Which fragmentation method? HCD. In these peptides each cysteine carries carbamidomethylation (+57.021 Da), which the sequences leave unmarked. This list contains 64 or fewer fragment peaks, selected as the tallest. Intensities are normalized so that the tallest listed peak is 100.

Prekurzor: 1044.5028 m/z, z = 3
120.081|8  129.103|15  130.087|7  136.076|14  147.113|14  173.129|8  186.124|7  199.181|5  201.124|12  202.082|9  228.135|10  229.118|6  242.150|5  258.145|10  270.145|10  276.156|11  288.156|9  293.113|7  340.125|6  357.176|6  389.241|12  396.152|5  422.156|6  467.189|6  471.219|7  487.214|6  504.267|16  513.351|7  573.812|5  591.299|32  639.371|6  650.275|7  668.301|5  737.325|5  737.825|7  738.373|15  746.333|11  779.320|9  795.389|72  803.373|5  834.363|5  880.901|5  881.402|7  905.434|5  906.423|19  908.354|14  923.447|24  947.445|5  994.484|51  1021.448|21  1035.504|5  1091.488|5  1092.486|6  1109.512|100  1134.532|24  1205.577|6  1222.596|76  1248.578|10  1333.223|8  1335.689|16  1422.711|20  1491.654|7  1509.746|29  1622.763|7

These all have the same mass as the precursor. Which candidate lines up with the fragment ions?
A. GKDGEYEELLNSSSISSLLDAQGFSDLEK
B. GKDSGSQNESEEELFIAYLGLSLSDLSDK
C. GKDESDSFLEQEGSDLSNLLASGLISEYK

Choice A, GKDGEYEELLNSSSISSLLDAQGFSDLEK. b and y ions matched: 23 for A, 3 for B and 2 for C.

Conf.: near certain
Matched peaks: y(1)+ 147.113, y(2)+ 276.156, y(3)+ 389.241, y(4)+ 504.267, y(5)+ 591.299, y(6)+ 738.373, y(7)+ 795.389, y(8)+ 923.447, y(9)+ 994.484, y(10)+ 1109.512, y(11)+ 1222.596, y(12)+ 1335.689, y(13)+ 1422.711, y(14)+ 1509.746, b(2)+ 186.124, b(5)+ 487.214, b(6)+ 650.275, b(7)+ 779.320, b(9)+ 1021.448, b(10)+ 1134.532, b(11)+ 1248.578, b(12)++ 668.301, b(15)+ 1622.763, y(1)-H2O+ 129.103, y(1)-NH3+ 130.087, y(2)-H2O+ 258.145, y(8)-H2O+ 905.434, y(8)-NH3+ 906.423, y(10)-NH3+ 1092.486, y(11)-NH3+ 1205.577, b(14)-H2O+ 1491.654, b(14)-H2O++ 746.333, b(15)-NH3++ 803.373, internal SI-CO 173.129, internal SI 201.124, internal NS 202.082, internal LN 228.135, internal LD 229.118, internal SSI-H2O 270.145, internal SSI 288.156, internal EY 293.113, internal EYE 422.156, F immonium 120.081, Y immonium 136.076